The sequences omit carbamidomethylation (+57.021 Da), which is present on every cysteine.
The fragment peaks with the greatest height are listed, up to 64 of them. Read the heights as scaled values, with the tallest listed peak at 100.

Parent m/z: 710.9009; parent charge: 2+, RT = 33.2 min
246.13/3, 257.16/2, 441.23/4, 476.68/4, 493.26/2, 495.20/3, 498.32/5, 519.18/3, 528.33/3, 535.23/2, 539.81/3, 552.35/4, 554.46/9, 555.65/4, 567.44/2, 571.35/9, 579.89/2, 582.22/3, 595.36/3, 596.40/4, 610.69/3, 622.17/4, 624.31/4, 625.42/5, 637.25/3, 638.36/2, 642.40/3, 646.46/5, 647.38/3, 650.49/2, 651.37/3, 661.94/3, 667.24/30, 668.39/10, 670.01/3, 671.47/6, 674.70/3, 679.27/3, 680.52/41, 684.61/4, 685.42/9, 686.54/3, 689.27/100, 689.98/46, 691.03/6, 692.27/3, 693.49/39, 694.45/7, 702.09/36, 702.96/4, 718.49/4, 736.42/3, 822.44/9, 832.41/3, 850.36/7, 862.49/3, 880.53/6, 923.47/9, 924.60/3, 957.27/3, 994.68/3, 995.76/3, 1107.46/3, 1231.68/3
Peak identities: y2 +VK (246.13), y5 +PGK(carb) (571.35), y6 +N (685.42), y7 +H (822.44), y8 +T (923.47), y9 +A (994.68), y10^2+ +I (554.46), y12^2+ +AI (646.46), b5 (498.32), b7 +TH (736.42), b8 +N (850.36), b8-H2O (832.41), precursor-H2O^2+ (702.09), y6 M+1 (686.54), y8 M+1 (924.60)
Top candidate: EAIIATHNPGK(carb)VK, weak; alternatively EAIIATHNPGKVK(carb), very weak
The peaks do not settle the modification site.
From protein: dITP/XTP pyrophosphatase (ysnA, P94558)
Protein's organism: Bacillus subtilis
Neutral mass: 1419.787 Da

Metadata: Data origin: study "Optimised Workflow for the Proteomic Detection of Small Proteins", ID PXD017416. Sample from Bacillus subtilis subsp. subtilis str. 168. Recorded for this sample: strain: 168 trp+; material: cells; extract: Lys-C digest; method: LTQ Orbitrap Elite, CID. Ions fragmented via CID. Expect fragment mass errors of up to 0.5 m/z.